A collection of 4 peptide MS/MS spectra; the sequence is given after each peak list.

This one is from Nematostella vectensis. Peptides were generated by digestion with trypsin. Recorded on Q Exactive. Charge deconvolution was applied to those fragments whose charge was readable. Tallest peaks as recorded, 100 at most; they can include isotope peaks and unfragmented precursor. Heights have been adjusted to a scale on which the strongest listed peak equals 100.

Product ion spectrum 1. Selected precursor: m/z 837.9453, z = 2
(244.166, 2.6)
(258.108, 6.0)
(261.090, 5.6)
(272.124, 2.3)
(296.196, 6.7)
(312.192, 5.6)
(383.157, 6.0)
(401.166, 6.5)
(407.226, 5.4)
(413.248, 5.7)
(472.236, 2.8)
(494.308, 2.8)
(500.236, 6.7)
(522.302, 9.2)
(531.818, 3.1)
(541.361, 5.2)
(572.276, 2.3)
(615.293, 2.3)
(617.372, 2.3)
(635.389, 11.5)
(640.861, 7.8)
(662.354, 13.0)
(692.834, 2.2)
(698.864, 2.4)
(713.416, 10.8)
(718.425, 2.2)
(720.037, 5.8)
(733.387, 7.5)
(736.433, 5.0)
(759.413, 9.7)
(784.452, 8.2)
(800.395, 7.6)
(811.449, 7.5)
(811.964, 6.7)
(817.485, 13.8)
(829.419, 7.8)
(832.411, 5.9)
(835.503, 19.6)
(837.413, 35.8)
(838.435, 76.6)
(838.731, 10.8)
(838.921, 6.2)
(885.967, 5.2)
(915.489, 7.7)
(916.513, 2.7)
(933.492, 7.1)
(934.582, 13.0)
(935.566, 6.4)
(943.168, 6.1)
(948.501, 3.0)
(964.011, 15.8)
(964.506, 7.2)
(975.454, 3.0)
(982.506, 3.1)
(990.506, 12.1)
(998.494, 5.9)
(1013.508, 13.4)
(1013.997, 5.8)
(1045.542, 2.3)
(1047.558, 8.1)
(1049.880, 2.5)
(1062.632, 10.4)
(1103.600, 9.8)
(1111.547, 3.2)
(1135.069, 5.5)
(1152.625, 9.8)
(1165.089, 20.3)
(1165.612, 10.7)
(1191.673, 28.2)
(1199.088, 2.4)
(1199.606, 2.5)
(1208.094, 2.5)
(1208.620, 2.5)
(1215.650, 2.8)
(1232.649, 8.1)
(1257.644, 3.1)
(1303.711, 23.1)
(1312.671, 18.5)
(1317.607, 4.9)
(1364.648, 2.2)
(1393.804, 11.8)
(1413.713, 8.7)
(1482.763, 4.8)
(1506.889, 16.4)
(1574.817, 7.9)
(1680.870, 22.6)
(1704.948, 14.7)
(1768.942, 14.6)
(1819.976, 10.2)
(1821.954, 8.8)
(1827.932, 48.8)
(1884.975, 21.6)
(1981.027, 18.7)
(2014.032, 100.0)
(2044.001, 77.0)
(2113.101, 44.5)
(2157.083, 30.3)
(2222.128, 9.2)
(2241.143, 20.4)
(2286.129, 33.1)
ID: TPLMEGLSLAPGTPYK
Est. probability: 0.90
Also possible: none
Mods: none | Explained intensity: 6% | Bonds covered: 8 of 15
Fragment matches: 312.192 -> b3+ | 407.226 -> y3+ | 572.276 -> b5+ | 662.354 -> y6+ | 733.387 -> y7+ | 829.419 -> b8+ | 915.489 -> y9-H2O+ | 933.492 -> y9+ | 1103.600 -> y11+ | 1232.649 -> y12+

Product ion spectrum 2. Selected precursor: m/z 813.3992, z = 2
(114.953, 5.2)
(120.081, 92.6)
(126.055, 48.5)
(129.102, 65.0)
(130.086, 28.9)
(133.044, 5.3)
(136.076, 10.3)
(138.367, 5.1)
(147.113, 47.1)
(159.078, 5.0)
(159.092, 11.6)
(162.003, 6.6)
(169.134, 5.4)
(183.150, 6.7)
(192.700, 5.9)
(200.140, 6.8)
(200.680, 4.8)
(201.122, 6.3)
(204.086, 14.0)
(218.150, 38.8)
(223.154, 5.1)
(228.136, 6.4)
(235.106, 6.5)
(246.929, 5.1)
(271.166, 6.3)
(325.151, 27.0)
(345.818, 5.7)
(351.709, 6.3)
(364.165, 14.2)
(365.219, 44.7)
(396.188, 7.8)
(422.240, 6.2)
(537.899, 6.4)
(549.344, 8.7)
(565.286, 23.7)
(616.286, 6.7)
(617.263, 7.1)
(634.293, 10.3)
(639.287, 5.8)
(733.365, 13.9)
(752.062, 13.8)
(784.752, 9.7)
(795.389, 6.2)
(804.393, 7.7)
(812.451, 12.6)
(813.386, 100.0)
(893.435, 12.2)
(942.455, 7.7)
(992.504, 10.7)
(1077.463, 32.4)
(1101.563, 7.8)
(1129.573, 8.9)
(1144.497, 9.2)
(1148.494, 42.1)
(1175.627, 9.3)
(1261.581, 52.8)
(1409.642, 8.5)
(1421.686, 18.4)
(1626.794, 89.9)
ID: [Gln->pyro-Glu]-QVNATHVDNDALFAK
Est. probability: 0.99
Also possible: none
Mods: cyclisation to pyroglutamate on the N-terminus | Explained intensity: 55% | Bonds covered: 10 of 14
Fragment matches: 120.081 -> imm. F | 129.102 -> y1-H2O+ | 130.086 -> y1-NH3+ | 147.113 -> y1+ | 200.140 -> y2-H2O+ | 201.122 -> y2-NH3+ | 218.150 -> y2+ | 325.151 -> b3+ | 365.219 -> y3+ | 396.188 -> b4+ | 549.344 -> y5+ | 565.286 -> y10++ | 616.286 -> b6-H2O+ | 617.263 -> b6-NH3+ | 634.293 -> b6+ | 733.365 -> b7+ | 804.393 -> precursor-H2O++ | 893.435 -> y8+ | 992.504 -> y9+ | 1077.463 -> b10+ | 1129.573 -> y10+ | 1148.494 -> b11+ | 1261.581 -> b12+

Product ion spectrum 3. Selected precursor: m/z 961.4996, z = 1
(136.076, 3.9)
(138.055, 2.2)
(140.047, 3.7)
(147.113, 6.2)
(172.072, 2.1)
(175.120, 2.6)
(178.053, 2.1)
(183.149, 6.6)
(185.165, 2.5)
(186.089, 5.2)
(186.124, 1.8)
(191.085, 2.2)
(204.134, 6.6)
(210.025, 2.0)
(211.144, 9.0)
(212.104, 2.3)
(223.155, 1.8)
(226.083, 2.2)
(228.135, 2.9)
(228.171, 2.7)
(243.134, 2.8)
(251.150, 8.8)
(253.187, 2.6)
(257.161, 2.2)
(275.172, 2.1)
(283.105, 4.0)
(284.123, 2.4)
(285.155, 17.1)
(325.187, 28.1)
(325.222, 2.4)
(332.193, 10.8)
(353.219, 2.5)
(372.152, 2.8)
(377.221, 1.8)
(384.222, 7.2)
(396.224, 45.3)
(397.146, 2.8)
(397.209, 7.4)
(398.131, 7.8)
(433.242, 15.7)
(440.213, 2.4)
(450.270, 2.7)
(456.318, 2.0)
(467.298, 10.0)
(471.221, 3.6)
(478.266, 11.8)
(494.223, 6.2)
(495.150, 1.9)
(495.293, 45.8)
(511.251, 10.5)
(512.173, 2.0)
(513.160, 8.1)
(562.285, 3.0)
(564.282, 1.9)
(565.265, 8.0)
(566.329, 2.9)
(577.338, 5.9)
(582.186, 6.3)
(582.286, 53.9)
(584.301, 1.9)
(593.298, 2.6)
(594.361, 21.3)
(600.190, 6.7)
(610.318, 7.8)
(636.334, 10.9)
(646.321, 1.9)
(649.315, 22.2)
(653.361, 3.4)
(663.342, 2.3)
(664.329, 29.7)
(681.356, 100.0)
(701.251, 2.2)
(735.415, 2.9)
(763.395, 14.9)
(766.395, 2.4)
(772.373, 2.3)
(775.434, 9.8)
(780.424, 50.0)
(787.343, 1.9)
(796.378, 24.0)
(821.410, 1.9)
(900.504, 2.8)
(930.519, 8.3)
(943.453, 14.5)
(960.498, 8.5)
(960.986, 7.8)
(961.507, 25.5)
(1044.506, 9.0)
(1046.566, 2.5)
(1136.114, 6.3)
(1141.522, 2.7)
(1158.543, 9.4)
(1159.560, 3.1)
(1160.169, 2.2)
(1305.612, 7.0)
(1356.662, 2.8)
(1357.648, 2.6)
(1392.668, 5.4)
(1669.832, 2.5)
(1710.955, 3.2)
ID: ADPLNAVVY
Est. probability: 0.99
Also possible: none
Mods: none | Explained intensity: 55% | Bonds covered: 7 of 8
Fragment matches: 136.076 -> imm. Y | 284.123 -> b3+ | 285.155 -> internal NAV | 325.187 -> internal PLN | 384.222 -> internal NAVV | 396.224 -> internal PLNA | 397.209 -> b4+ | 433.242 -> y4-H2O+ | 440.213 -> internal DPLN | 494.223 -> b5-NH3+ | 495.293 -> internal PLNAV | 511.251 -> b5+ | 564.282 -> b6-H2O+ | 565.265 -> b6-NH3+ | 582.286 -> b6+ | 594.361 -> internal PLNAVV | 653.361 -> a7+ | 663.342 -> b7-H2O+ | 664.329 -> b7-NH3+ | 681.356 -> b7+ | 763.395 -> b8-NH3+ | 775.434 -> y7+ | 780.424 -> b8+

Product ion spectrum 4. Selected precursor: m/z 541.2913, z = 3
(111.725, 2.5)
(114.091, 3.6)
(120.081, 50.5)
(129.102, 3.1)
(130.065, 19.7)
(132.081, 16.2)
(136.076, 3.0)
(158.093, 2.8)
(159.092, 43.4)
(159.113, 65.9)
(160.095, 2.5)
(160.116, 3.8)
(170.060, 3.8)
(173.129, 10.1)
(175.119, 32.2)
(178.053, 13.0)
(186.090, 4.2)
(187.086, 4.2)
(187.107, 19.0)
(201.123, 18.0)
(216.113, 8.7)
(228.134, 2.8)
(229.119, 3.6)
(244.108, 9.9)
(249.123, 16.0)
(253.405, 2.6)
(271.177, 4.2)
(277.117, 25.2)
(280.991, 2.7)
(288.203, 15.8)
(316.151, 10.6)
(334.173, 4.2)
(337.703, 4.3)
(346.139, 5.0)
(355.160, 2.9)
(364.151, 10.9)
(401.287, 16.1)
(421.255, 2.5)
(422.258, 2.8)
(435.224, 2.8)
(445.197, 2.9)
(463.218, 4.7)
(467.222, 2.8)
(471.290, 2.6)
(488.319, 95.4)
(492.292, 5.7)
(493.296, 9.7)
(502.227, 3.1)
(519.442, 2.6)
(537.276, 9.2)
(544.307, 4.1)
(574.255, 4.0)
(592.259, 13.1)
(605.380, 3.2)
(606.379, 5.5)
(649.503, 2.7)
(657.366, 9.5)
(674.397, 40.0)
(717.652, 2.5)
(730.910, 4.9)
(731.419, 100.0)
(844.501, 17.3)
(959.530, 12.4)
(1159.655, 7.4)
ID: SVFESLDIGWSLLR
Est. probability: 0.99
Also possible: none
Mods: none | Explained intensity: 80% | Bonds covered: 11 of 13
Fragment matches: 120.081 -> imm. F | 158.093 -> y1-NH3+ | 159.092 -> imm. W | 159.113 -> a2+ | 160.095 -> imm. W isotope | 160.116 -> a2+ isotope | 173.129 -> internal SL-CO | 175.119 -> y1+ | 187.107 -> b2+ | 201.123 -> internal SL | 216.113 -> internal GW-CO | 229.119 -> internal LD | 244.108 -> internal GW | 249.123 -> internal FE-CO | 271.177 -> y2-NH3+ | 277.117 -> internal FE | 288.203 -> y2+ | 316.151 -> internal SLD | 334.173 -> b3+ | 337.703 -> y5++ | 346.139 -> internal FES-H2O | 364.151 -> internal FES | 401.287 -> y3+ | 435.224 -> a4+ | 463.218 -> b4+ | 471.290 -> y4-NH3+ | 488.319 -> y4+ | 657.366 -> y5-NH3+ | 674.397 -> y5+ | 731.419 -> y6+ | 844.501 -> y7+ | 959.530 -> y8+ | 1159.655 -> y10+